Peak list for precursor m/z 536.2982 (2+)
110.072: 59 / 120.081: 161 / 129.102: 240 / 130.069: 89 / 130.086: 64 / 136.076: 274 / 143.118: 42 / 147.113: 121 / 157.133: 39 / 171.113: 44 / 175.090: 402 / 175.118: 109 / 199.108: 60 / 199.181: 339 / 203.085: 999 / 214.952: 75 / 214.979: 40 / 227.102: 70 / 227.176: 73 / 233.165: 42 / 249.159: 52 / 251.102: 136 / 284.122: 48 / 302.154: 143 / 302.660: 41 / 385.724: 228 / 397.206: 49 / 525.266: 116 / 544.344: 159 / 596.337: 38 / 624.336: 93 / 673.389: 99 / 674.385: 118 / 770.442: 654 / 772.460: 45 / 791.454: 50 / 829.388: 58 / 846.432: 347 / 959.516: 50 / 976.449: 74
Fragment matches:
| m/z | ion |
|---|---|
| 147.11 | y(1)+ |
| 544.34 | y(5)+ |
| 673.39 | y(6)+ |
| 770.44 | y(7)+ |
| 385.72 | y(7)++ |
| 203.09 | b(2)+ |
| 302.15 | b(3)+ |
| 129.10 | y(1)-H2O+ |
| 130.09 | y(1)-NH3+ |
| 175.09 | a(2)+ |
| 143.12 | internal AV-CO |
| 171.11 | internal AV |
| 199.11 | internal PE-CO |
| 227.10 | internal PE |
| 284.12 | internal PEG |
| 397.21 | internal AVPE |
| 525.27 | internal PEGLQ |
| 624.34 | internal PEGLQV |
Suggested sequence: MAVPEGLQVK
Probability: 99%
Not ruled out: nothing close
PTMs: none; Elemental formula: C47H82N12O14S; Mass error: +2.3 ppm; Intensity explained: 61%; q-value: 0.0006; Protein: Large ribosomal subunit protein uL6c (LOC100831674, I1H5D5); Species: Brachypodium distachyon; Measured neutral mass: 1070.582 Da; Order not fixed by the main ion series: M1-A2, G6-V9

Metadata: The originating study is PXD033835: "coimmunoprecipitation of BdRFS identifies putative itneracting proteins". The biological material was derived from Brachypodium distachyon. Sample conditions: material: leaf; health: healthy; extract: co-immunoprecipitation eluate, in-gel trypsin digest. Proteolysis was carried out with trypsin. MS/MS on Q Exactive HF, fragmentation by HCD.